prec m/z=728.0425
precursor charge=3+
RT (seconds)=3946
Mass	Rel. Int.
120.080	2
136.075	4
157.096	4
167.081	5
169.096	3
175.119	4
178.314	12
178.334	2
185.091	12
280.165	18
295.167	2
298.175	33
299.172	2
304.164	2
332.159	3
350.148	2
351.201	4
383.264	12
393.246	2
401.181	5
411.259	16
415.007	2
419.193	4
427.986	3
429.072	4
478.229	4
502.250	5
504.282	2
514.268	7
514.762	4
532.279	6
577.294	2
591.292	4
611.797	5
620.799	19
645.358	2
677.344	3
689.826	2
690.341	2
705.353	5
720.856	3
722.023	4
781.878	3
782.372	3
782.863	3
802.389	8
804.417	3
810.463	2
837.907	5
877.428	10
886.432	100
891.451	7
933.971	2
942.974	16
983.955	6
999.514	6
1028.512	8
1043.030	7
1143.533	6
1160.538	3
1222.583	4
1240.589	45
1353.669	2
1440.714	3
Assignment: PSILPAYSLPDHSVQVSTDR
How sure: 99%
Precursor error: -0.4 ppm; Backbone bonds with an ion: 17 of 19; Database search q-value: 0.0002; Precursor neutral mass: 2181.106 Da
Peaks accounted for: 136.08 (Y immonium), 157.10 (a2), 167.08 (b2-H2O), 169.10 (int. PA), 175.12 (y1), 185.09 (b2), 280.17 (b3-H2O), 298.18 (b3), 332.16 (int. PAY), 350.15 (int. PDH), 383.26 (a4), 393.25 (b4-H2O), 411.26 (b4), 419.19 (int. PAYS), 478.23 (y4), 514.76 (y9^2+), 532.28 (int. PAYSL), 577.29 (y5), 611.80 (y11-H2O^2+), 620.80 (y11^2+), 677.34 (y12^2+), 705.35 (y6), 720.86 (y13^2+), 802.39 (y14^2+), 804.42 (y7), 837.91 (y15^2+), 877.43 (y16-H2O^2+), 886.43 (y16^2+), 891.45 (y8), 933.97 (y17-H2O^2+), 942.97 (y17^2+), 999.51 (y18^2+), 1028.51 (y9), 1043.03 (y19^2+), 1143.53 (y10), 1222.58 (y11-H2O), 1240.59 (y11), 1353.67 (y12), 1440.71 (y13)

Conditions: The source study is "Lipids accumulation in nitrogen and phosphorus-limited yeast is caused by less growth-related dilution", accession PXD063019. Species listed for the study: Yarrowia lipolytica and Rhodotorula toruloides. Sample details: strain: IFO0880; material: cells; method: label-free data-dependent acquisition, Orbitrap Fusion Lumos. The proteins were cleaved with trypsin. Frag. method: HCD.